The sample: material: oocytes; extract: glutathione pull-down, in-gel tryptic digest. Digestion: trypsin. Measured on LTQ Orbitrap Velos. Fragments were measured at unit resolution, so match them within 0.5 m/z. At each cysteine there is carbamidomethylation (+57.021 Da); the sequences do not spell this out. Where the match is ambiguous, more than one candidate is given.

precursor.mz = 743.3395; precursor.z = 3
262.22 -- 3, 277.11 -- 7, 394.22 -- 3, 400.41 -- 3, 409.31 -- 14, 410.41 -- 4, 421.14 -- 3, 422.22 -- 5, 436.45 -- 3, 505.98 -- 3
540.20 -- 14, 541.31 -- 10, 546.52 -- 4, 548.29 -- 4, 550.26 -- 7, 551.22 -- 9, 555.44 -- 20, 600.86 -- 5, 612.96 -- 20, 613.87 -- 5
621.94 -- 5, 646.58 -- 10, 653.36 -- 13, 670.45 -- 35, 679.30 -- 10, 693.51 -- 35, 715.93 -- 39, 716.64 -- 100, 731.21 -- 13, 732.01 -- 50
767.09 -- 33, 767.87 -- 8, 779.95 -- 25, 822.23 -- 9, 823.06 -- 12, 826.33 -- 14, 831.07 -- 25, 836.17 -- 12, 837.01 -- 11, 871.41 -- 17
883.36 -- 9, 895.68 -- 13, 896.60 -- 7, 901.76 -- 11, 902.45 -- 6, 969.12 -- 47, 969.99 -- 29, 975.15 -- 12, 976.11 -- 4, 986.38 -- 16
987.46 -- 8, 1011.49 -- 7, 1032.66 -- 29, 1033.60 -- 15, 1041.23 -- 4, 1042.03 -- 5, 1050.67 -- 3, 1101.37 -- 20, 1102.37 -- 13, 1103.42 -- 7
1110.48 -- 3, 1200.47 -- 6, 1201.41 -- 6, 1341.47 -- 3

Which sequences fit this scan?
1. QYFEQFGKVDDAM(+15.99)LMFDK (95%)

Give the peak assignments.
969.12 y16++, 670.45 b11-H2O++, 693.51 y12++, 767.09 y13++, 1032.66 b17-H2O++, 831.07 y14++, 612.96 b10-H2O++, 1101.37 y9+, 555.44 b9-H2O++, 871.41 y7+, 986.38 y8+, 826.33 b6-NH3+, 409.31 y3+, 540.20 y4+, 653.36 y5+, 895.68 y15++, 1102.37 y9+ isotope, 975.15 b16-H2O++, 679.30 b11++ or b5-NH3+, 646.58 y16+++, 551.22 y9++ or b4-NH3+, 883.36 b7-NH3+, 987.46 y8+ isotope, 1011.49 b8-NH3+, 550.26 b4-H2O+, 1200.47 y10+, 600.86 y10++, 621.94 b10++, 410.41 y3+ isotope, 1110.48 b9-NH3+, 262.22 y2+, 1050.67 y17++, 421.14 b3-H2O+

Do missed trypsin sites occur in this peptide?
missed=1; after K8.